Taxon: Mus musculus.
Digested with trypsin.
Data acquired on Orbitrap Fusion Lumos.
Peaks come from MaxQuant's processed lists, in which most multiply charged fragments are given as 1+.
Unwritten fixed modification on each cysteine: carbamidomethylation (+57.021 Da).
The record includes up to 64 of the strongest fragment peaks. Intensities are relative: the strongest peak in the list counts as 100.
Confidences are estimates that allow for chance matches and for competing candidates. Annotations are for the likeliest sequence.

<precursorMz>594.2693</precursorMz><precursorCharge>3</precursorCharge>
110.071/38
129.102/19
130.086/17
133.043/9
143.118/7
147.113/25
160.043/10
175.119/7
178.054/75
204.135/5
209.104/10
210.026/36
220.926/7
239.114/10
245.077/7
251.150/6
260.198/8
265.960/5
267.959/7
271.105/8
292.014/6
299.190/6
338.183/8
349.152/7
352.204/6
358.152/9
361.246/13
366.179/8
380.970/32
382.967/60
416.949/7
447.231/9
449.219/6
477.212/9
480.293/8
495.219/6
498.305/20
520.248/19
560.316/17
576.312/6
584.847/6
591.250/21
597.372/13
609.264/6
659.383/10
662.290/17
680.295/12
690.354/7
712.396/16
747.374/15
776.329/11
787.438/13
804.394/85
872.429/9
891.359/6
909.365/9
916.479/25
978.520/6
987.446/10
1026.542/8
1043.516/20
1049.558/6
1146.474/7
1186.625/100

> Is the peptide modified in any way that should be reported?
No modification to report.

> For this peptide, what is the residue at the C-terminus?
Lysine (K).

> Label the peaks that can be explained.
110.071 imm. H
129.102 y1-H2O
130.086 y1-NH3
133.043 imm. C(cam)
147.113 y1
245.077 b2
260.198 y2
299.190 y5²⁺
338.183 int VHT
361.246 y3
366.179 int DLH
477.212 b4-H2O
480.293 y4-H2O
495.219 b4
498.305 y4
591.250 b5-H2O
597.372 y5
609.264 b5
662.290 b6-H2O
680.295 b6
712.396 y6
776.329 b7-H2O
872.429 y7
891.359 b8-H2O
909.365 b8
987.446 y8

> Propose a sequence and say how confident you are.
EDLHNANDCDVHTLK, probability 99%